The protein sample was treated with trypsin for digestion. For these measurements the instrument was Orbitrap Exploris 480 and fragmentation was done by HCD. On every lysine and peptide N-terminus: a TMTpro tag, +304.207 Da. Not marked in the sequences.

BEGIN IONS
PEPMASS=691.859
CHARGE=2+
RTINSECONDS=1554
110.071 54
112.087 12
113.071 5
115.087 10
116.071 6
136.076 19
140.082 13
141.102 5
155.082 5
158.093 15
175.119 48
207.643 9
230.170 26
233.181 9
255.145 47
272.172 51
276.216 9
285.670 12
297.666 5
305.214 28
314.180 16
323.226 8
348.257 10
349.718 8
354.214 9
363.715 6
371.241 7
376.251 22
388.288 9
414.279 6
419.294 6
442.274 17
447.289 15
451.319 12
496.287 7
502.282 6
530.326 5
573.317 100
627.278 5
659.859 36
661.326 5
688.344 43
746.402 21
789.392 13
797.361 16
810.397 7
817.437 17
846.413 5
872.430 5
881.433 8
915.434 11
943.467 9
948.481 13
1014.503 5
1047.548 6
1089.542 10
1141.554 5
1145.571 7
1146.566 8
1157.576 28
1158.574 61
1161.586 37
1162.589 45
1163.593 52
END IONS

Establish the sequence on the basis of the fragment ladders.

The precursor m/z of 691.859 at charge 2+ translates to a neutral mass of 1381.703 Da.

The y-ion series, read from the C-terminus, with a start of 19.018 (water plus a proton):
y1 175.119: +156.101 = R
y2 272.172: +97.053 = P
y3 371.241: +99.069 = V
y4 502.282: +131.041 = M
y5 573.317: +71.035 = A
y6 688.344: +115.027 = D
y7 789.392: +101.048 = T
Difference between MH+ and the last y ion: 593.32 = an unread stretch

b ions in order from the N-terminus, measured from a proton (1.007):
b1 376.251: +375.244 = A with the terminal +304.21
b2 447.289: +71.038 = A
b 810.397: +363.108 = an unread stretch
b 881.433: +71.036 = A

Across the two ladders, b 447.289 to the complement of y 789.392: 147.04 = M(+15.99)

The matched sequence, AAM(ox)TDAMVPR, has a theoretical mass of 1381.702 Da.

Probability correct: 0.99
Fragment annotation:
imm R-NH3	112.09
y1-NH3	158.09
y1	175.12
y2-NH3	255.15
y2	272.17
cleaved tag	305.21
a1	348.26
y3-NH3	354.21
y3	371.24
b1	376.25
a2	419.29
b2	447.29
y4	502.28
b3-CH4SO	530.33
y5	573.32
parent-CH4SO^2+	659.86
y6	688.34
b5-CH4SO	746.40
y7	789.39
b5	810.40
b6-CH4SO	817.44
y8-CH4SO	872.43
b6	881.43
y9-CH4SO	943.47
b7-CH4SO	948.48
b8-CH4SO	1047.55